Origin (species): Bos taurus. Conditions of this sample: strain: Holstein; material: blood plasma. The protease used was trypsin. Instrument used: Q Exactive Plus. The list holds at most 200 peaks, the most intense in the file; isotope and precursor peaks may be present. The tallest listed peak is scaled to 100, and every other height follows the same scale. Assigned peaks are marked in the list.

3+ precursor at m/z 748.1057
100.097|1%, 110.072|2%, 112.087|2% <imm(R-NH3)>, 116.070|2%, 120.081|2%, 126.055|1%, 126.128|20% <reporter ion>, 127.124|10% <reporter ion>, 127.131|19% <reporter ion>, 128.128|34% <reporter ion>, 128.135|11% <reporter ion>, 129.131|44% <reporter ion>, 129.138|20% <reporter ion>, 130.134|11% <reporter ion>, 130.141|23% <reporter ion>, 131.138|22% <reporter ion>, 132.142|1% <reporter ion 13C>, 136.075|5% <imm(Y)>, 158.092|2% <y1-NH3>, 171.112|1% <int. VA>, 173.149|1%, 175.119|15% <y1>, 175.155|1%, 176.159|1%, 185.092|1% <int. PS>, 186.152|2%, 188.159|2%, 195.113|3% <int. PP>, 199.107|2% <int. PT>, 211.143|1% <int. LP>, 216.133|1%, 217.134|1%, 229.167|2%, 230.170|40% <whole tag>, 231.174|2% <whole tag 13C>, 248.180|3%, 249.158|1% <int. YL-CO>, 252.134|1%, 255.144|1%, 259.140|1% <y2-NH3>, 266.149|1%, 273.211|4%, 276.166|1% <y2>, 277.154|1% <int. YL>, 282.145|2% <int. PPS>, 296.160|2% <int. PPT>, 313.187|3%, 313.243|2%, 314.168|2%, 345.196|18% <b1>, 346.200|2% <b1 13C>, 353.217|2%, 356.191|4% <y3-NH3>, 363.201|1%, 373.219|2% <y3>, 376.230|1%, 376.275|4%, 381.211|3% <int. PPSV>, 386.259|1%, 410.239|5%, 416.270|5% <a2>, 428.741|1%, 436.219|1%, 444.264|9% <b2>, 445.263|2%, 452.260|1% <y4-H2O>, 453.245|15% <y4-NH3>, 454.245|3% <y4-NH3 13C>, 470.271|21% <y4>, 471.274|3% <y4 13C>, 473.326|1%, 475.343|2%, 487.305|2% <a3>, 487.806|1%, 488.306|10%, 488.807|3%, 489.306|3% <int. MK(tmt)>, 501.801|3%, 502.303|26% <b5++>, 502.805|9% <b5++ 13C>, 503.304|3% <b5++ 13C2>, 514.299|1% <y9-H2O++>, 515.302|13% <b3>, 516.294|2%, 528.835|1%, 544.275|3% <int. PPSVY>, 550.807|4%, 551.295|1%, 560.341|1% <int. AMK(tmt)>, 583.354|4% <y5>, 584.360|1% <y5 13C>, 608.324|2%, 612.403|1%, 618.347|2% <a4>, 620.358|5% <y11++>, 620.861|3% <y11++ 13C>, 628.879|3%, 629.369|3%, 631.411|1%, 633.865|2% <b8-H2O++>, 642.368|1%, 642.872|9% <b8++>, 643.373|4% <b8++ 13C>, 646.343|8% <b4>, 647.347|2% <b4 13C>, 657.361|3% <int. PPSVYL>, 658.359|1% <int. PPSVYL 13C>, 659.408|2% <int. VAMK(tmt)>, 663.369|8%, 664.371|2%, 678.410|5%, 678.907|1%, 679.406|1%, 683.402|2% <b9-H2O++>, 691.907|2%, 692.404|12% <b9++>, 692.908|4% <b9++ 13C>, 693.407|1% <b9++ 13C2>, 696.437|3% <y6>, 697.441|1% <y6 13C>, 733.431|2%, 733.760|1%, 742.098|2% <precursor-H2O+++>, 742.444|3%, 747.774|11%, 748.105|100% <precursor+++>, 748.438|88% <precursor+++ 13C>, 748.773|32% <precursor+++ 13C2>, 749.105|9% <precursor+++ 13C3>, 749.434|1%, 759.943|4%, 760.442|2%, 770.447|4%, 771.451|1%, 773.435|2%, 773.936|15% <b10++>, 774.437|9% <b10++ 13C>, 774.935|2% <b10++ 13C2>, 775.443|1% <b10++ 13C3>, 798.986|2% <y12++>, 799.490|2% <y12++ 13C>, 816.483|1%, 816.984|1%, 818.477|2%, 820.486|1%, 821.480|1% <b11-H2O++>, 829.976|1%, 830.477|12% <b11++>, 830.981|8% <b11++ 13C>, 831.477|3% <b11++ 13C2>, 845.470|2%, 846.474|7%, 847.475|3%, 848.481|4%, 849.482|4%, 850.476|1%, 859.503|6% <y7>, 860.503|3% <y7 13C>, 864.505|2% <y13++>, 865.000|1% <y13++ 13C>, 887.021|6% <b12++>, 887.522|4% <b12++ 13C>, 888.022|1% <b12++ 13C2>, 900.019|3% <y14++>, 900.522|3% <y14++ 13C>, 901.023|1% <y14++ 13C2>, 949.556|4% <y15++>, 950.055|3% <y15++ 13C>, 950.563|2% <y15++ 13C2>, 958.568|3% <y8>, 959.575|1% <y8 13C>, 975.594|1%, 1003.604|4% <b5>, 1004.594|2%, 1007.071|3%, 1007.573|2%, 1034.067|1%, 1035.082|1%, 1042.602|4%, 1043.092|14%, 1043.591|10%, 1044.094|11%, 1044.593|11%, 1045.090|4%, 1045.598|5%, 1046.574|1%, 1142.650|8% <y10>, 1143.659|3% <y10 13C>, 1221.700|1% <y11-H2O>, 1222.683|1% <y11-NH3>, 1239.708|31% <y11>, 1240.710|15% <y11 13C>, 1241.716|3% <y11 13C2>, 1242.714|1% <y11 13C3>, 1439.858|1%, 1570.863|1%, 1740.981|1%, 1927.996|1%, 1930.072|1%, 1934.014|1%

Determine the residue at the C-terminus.
Arginine, i.e. R.

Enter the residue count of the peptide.
16 residues long.

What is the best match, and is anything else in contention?
(tmt)-DVAMK(tmt)PPSVYLLPPTR (99%)

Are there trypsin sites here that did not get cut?
No missed sites.

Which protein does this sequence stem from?
Ig-like domain-containing protein (G5E5T5), residues 378 to 393 (shared; other genes: 3).

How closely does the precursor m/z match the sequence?
That is an error of -0.4 ppm, since the calculated m/z is 748.1060.

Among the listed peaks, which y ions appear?
y1, y2, y3, y4, y5, y6, y7, y8, y10, y11, y12, y13, y14 and y15.